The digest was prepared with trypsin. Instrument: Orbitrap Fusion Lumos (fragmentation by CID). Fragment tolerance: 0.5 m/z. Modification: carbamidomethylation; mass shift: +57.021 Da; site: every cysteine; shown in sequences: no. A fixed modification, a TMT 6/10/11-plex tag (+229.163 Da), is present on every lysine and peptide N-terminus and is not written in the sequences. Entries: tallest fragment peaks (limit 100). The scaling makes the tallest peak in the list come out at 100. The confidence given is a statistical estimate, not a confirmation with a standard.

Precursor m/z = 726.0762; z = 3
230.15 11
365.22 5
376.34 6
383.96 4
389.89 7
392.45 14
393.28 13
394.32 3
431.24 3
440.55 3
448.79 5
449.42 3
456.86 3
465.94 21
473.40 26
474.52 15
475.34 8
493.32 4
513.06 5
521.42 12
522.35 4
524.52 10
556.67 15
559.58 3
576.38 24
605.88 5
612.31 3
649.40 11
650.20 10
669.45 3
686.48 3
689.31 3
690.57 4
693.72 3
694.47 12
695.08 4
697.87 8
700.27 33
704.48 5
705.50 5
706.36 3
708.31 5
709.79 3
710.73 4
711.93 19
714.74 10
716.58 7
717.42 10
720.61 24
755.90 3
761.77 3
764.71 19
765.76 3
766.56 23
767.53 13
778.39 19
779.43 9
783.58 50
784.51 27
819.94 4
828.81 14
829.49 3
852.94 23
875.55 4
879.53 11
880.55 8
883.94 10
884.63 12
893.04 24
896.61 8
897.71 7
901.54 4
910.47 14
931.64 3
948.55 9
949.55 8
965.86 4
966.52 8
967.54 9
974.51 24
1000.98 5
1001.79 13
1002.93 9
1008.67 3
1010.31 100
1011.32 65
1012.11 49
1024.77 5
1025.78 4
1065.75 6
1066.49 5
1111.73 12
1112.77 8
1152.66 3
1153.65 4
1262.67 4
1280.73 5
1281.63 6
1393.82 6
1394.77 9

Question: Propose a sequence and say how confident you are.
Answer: YQQETSVSQLPGRPK (confidence 0.99)

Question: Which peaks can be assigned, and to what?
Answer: 376.34 y1+, 473.40 y2+, 686.48 y4+, 783.58 y5+, 392.45 y5++, 896.61 y6+, 1024.77 y7+, 513.06 y7++, 1111.73 y8+, 556.67 y8++, 605.88 y9++, 700.27 y11++, 764.71 y12++, 828.81 y13++, 521.42 b2+, 778.39 b4+, 879.53 b5+, 966.52 b6+, 1065.75 b7+, 1152.66 b8+, 1280.73 b9+, 1393.82 b10+, 852.94 b13++, 669.45 y4-NH3+, 766.56 y5-NH3+, 948.55 b6-H2O+, 524.52 b7-H2O++, 1262.67 b9-H2O+, 493.32 a2+, 649.40 b3+ or y10++, 522.35 b2+ 13C, 767.53 y5-NH3+ 13C, 779.43 b4+ 13C, 784.51 y5+ 13C, 880.55 b5+ 13C, 1025.78 y7+ 13C, 1112.77 y8+ 13C

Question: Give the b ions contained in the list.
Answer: b2, b4, b5, b6, b7, b8, b9, b10 and b13.

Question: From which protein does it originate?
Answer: Protein TANC2 (TANC2, Q9HCD6), residues 1564 to 1578.